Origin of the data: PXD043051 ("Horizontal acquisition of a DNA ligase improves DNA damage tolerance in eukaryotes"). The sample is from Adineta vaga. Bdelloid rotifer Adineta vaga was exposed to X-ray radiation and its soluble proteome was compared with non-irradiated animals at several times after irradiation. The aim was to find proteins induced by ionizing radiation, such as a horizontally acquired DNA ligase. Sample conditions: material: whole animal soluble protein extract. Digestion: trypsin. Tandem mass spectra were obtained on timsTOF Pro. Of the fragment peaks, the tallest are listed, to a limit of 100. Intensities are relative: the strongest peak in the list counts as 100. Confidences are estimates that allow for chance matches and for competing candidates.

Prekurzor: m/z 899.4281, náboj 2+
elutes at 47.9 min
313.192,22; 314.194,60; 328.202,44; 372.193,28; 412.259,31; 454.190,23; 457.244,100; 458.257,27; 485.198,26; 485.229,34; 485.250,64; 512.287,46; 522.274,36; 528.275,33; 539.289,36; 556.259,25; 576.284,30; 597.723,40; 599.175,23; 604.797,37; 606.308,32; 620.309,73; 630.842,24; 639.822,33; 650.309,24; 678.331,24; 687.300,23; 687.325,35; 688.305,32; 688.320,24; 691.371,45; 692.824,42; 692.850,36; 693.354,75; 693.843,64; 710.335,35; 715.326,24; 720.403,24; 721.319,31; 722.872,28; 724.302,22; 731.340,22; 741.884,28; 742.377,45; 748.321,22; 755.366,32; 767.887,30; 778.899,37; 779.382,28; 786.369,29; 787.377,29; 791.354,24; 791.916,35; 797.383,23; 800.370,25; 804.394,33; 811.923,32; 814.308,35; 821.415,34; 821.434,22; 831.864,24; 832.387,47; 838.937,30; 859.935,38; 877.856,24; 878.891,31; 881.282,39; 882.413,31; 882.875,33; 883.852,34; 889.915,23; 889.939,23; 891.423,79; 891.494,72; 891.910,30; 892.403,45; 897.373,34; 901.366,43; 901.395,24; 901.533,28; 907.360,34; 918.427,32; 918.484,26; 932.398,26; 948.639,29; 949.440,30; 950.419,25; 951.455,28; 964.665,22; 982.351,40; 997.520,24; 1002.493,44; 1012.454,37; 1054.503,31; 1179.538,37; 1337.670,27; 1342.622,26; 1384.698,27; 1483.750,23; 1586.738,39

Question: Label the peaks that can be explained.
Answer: 485.250 -> y_3 +YFR | 687.300 -> y_5 +SD | 786.369 -> y_6 +V | 949.440 -> y_7 +Y | 328.202 -> b_3 +AKQ | 457.244 -> b_4 +E | 620.309 -> b_5 +Y | 1012.454 -> b_8 +QTY | 932.398 -> y_7-17 | 791.354 -> y_12-17^2 | 731.340 -> b_6-17 | 832.387 -> b_7-17 | 787.377 -> y_6 isotope

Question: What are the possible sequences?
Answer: AKQEYQTYVSDYFR (0.99)